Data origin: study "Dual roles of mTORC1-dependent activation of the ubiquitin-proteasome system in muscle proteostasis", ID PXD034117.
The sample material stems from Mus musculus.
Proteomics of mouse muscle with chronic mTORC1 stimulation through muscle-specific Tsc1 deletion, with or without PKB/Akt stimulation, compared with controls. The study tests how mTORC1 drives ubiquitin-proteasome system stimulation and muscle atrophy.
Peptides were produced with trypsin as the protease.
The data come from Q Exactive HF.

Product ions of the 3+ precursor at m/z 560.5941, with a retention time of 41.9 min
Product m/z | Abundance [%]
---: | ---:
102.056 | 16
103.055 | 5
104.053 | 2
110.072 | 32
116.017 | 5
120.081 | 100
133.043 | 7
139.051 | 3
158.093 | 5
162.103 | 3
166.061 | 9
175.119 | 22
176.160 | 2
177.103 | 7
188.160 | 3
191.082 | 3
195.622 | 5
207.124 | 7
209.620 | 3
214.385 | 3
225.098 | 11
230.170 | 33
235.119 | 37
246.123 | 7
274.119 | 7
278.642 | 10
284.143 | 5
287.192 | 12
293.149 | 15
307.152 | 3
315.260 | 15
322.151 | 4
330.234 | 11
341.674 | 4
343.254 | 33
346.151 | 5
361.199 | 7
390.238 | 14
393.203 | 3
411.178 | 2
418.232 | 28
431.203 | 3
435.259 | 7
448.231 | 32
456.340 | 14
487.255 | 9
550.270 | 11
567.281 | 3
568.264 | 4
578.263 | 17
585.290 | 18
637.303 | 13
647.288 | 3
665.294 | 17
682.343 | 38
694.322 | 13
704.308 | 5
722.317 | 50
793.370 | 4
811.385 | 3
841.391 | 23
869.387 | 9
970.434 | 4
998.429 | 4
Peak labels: 175.119 (y_1), 361.199 (y_2), 448.231 (y_3), 585.290 (y_4), 293.149 (y_4++), 682.343 (y_5), 341.674 (y_5++), 811.385 (y_6), 287.192 (b_1), 418.232 (b_2), 578.263 (b_3), 665.294 (b_4), 722.317 (b_5), 869.387 (b_6), 998.429 (b_7), 158.093 (y_1-NH3), 431.203 (y_3-NH3), 567.281 (y_4-H2O), 568.264 (y_4-NH3), 284.143 (y_4-H2O++), 793.370 (y_6-H2O), 647.288 (b_4-H2O), 704.308 (b_5-H2O), 390.238 (a_2), 550.270 (a_3), 637.303 (a_4), 694.322 (a_5), 841.391 (a_6), 970.434 (a_7), 207.124 (int. PH-CO), 225.098 (int. HS), 235.119 (int. PH), 246.123 (int. SW-CO), 274.119 (int. SW), 322.151 (int. PHS), 411.178 (int. HSW), 102.056 (Imm-E), 104.053 (Imm-M), 110.072 (Imm-H), 120.081 (Imm-F), 133.043 (Imm-C(cam)), 230.170 (whole tag)
Leading candidate: [TMT6plex]-GMC[Carbamidomethyl]SGFEPHSWR - 99%
Modified residues: a TMT 6/10/11-plex tag on the N-terminus and carbamidomethylation on C3
Elemental formula: C70[13C]4H107N20[15N]O20S2
Calculated mass: 1678.7547 Da
Error: +3.4 ppm
Protein match: LIM and cysteine-rich domains protein 1 (Lmcd1, Q8VEE1)
Measured neutral mass: 1678.760 Da